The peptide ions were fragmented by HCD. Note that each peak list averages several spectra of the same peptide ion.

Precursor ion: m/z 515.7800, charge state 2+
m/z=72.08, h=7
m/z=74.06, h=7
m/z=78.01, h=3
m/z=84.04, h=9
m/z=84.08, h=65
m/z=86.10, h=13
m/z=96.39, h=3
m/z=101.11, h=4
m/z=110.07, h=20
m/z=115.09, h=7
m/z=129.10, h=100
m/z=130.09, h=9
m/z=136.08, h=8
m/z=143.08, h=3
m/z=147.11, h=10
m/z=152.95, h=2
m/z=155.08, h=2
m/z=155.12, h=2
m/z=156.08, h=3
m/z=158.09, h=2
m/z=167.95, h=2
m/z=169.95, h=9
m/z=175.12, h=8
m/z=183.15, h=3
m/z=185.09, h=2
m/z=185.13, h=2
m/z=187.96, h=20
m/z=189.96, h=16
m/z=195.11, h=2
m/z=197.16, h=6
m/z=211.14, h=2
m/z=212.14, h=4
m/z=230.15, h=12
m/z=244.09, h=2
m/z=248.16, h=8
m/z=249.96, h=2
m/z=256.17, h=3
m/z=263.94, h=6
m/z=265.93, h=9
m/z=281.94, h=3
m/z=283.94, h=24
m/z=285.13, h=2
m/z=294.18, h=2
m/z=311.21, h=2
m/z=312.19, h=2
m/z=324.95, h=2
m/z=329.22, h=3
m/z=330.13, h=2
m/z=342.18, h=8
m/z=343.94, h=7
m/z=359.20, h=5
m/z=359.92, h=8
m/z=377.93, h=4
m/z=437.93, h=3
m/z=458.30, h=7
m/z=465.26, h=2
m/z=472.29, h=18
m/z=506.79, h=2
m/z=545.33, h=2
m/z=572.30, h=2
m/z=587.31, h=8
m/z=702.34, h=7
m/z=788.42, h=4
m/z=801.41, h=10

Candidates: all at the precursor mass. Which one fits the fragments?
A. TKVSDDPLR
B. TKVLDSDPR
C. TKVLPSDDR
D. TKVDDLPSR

D, sequence TKVDDLPSR. Per candidate, the matched b and y ions number 6 for A, 6 for B, 6 for C and 9 for D.

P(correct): 99%
Peak labels: 72.08 Imm-V, 74.06 a1, 84.08 Imm-K-NH3, 86.10 Imm-L/I, 101.11 Imm-K, 158.09 y1-NH3, 175.12 y1, 212.14 b2-H2O, 230.15 b2, 311.21 b3-H2O, 312.19 b3-NH3, 329.22 b3, 330.13 internal VDD, 342.18 y3-NH3, 359.20 y3, 465.26 y8²⁺, 472.29 y4, 587.31 y5, 702.34 y6, 801.41 y7